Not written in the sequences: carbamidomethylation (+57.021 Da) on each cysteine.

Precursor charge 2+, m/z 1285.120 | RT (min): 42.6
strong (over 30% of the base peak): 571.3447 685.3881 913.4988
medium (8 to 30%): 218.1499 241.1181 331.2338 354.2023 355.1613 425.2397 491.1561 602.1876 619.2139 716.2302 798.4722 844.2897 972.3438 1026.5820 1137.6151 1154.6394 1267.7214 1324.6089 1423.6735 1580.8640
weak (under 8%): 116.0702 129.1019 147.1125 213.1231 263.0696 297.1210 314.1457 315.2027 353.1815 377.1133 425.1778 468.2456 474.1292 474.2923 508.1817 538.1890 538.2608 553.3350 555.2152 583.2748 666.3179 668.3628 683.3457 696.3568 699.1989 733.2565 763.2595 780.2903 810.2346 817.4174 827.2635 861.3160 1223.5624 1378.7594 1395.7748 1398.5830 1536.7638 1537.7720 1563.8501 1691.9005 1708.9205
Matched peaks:
129.1019 → y1-H2O
147.1125 → y1
213.1231 → int. PE(me)-CO
218.1499 → y2
241.1181 → int. PE(me)
263.0696 → b2
314.1457 → int. QQG
331.2338 → y3
354.2023 → int. PE(me)I
355.1613 → int. NPE(me)
377.1133 → b3
425.2397 → int. PE(me)IA
468.2456 → int. LNPE(me)
474.1292 → b4-NH3
474.2923 → y4
491.1561 → b4
553.3350 → y5-H2O
555.2152 → b5-CH4SO
571.3447 → y5
602.1876 → b5-NH3
619.2139 → b5
668.3628 → y6-NH3
685.3881 → y6
716.2302 → b6-NH3
733.2565 → b6
798.4722 → y7
844.2897 → b7-NH3
861.3160 → b7
913.4988 → y8
972.3438 → b8-NH3
1026.5820 → y9
1137.6151 → y10-NH3
1154.6394 → y10
1267.7214 → y11
1378.7594 → y12-NH3
1395.7748 → y12
1563.8501 → y14-NH3
1580.8640 → y14
1691.9005 → y15-NH3
1708.9205 → y15
Ranked matches:
* M(ox)DNNQNQQGQQLQIDLNPE(me)IAK (prob. 0.90)
Chemical formula: C105H173N33O40S
Calculated monoisotopic mass: 2568.2238 Da
Bond coverage: 19 of 21
Measured neutral mass: 2568.225 Da
Order not fixed by the main ion series: M1-D2, G9-Q10

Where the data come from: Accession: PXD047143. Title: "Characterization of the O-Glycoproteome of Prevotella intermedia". The sample was obtained from Prevotella intermedia ATCC 25611 = DSM 20706. The peptides come from proteins digested with trypsin. Run on Orbitrap Fusion Lumos.